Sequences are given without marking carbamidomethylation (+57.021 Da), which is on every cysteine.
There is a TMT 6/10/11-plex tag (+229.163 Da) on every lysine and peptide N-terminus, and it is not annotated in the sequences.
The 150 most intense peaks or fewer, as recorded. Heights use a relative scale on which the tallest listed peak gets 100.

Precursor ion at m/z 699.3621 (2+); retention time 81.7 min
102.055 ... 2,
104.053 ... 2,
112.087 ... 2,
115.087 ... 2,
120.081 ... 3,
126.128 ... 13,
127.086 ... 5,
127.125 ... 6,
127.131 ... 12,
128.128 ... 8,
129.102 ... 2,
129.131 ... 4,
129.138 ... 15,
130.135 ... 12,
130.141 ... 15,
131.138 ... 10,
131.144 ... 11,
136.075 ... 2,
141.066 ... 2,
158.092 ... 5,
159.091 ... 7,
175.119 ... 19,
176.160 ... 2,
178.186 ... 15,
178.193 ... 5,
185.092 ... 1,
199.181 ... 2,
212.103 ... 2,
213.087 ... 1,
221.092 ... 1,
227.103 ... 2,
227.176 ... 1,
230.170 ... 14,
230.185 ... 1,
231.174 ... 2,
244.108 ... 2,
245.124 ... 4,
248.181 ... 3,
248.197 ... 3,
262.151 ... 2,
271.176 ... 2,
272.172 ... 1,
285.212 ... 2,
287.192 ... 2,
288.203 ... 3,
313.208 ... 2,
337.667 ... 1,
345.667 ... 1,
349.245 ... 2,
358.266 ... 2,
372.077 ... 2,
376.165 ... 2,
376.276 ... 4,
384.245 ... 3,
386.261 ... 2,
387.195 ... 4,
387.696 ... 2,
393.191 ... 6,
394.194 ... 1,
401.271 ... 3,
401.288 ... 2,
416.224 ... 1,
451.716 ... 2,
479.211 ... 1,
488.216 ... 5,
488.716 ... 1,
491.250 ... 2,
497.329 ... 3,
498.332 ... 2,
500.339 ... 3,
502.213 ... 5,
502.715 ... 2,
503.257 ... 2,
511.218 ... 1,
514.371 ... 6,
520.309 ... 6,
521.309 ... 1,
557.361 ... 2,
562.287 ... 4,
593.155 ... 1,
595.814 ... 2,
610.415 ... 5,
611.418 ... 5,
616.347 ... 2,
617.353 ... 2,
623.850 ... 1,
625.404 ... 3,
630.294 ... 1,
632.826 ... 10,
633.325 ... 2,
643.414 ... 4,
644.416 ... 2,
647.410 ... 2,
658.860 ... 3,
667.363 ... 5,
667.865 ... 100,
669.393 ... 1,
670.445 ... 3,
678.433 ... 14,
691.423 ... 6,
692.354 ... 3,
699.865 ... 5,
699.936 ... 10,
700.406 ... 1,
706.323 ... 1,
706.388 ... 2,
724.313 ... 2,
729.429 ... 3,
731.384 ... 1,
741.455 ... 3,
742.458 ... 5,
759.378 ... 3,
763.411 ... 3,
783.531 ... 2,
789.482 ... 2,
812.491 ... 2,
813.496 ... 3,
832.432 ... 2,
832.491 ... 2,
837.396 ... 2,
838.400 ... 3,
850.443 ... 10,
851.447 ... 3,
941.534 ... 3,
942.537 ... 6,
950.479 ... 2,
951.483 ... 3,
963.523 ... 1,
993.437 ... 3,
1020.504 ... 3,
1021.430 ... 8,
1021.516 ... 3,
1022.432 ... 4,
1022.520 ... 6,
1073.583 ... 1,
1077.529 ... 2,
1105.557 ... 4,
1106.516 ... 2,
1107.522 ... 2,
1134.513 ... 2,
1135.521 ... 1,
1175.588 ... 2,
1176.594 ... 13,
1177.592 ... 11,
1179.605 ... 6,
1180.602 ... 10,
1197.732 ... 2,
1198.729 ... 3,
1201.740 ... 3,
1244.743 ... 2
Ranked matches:
- M[+15.9949]ALLMAEMSR	90%
Bonds covered: 7 of 9
Protein: Vinculin (VCL, P18206)
Neutral mass: 1396.710 Da
Stretches of unproven order: M5-E7
Fragment matches: 102.055 -> imm(E), 104.053 -> imm(M), 112.087 -> imm(R-NH3), 126.128 -> reporter ion, 127.125 -> reporter ion, 127.131 -> reporter ion, 128.128 -> reporter ion, 129.131 -> reporter ion, 129.138 -> reporter ion, 130.135 -> reporter ion, 130.141 -> reporter ion, 131.138 -> reporter ion, 131.144 -> reporter ion, 158.092 -> y1-NH3, 175.119 -> y1, 230.170 -> tag ion, 231.174 -> tag ion iso1, 245.124 -> y2-NH3, 262.151 -> y2, 376.165 -> y3-NH3, 384.245 -> b2-CH4SO, 393.191 -> y3, 394.194 -> y3 iso1, 497.329 -> b3-CH4SO, 498.332 -> b3-CH4SO iso1, 610.415 -> b4-CH4SO, 667.363 -> prec-CH4SO²⁺, 724.313 -> y6, 741.455 -> b5-CH4SO, 812.491 -> b6-CH4SO, 837.396 -> y7, 941.534 -> b7-CH4SO, 950.479 -> y8, 1021.516 -> y9

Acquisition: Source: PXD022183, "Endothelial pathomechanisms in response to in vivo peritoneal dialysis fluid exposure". Taxon: Homo sapiens. The digestion used trypsin. Mass spectrometer Q Exactive, fragmentation HCD.